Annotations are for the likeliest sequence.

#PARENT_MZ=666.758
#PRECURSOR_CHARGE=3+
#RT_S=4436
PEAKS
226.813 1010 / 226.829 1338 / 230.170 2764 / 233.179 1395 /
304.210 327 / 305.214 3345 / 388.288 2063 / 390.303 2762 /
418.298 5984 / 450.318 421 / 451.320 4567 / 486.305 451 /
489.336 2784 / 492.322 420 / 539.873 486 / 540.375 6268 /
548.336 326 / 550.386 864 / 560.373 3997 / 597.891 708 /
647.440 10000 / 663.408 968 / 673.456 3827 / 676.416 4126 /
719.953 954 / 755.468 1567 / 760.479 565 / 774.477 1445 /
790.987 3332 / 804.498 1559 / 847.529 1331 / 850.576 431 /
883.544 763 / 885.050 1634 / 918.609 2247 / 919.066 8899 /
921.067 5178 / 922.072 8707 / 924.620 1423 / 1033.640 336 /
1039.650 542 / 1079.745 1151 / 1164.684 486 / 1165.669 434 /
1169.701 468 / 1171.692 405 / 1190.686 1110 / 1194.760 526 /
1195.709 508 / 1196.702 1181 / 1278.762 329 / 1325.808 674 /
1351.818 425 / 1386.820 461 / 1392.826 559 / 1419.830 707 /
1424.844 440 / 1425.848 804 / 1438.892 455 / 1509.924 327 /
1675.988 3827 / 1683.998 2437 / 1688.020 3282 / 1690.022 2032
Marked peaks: 451.32 y1 +K[+304.2071]; 550.39 y2 +V; 647.44 y3 +P; 1079.75 y4 +K[+304.2071]; 540.38 y4++; 1194.76 y5 +D; 597.89 y5++; 1325.81 y6 +M; 663.41 y6++; 1438.89 y7 +L; 719.95 y7++; 1509.92 y8 +A; 755.47 y8++; 790.99 y9++ +A; 418.30 b1 +[+304.2071]-I; 489.34 b2 +A; 560.37 b3 +A; 673.46 b4 +L; 804.50 b5 +M; 1351.82 b7 +DK[+304.2071]; 676.42 b7++; 774.48 b9++ +PV; 390.30 a1; 548.34 int. DK[+304.2071]; 305.21 intact tag
Peptide call: [+304.2071]-IAALMDK[+304.2071]PVK[+304.2071] [0.99]
Chemical formula: C73[13C]21H163N15[15N]6O22S
Intensity explained: 50%
Cleavages seen: 9 of 9
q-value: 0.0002
Precursor neutral mass: 1997.252 Da
Order not fixed by the main ion series: none

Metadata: Enzyme: trypsin. The mass spectrometer was Orbitrap Fusion Lumos.